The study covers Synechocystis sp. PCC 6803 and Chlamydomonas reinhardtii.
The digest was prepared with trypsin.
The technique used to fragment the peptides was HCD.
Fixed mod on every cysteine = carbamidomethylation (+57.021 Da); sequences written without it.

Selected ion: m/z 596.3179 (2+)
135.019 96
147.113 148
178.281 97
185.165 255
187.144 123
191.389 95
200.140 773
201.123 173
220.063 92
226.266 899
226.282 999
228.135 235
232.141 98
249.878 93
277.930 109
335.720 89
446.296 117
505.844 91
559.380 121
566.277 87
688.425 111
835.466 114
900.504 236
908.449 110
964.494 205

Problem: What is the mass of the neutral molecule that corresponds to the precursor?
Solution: Take the m/z, subtract 1.00728, multiply what remains by 2, and you get 1190.621 Da.

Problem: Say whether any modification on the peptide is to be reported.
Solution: Yes, it carries oxidation on M4.

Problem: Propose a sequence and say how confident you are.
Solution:
* NLEM[+15.9949]ELSVIK (confidence 99%)

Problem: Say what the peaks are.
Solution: 147.113 y1+, 200.140 a2+, 228.135 b2+, 446.296 y4+, 559.380 y5+, 688.425 y6+, 835.466 y7+, 900.504 y8-CH4SO+, 964.494 y8+

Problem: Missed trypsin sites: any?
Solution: None present.

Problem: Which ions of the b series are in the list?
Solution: b2.

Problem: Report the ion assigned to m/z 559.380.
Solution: That peak, m/z 559.380, is y5+: the last 5 residues (LSVIK), charge 1+.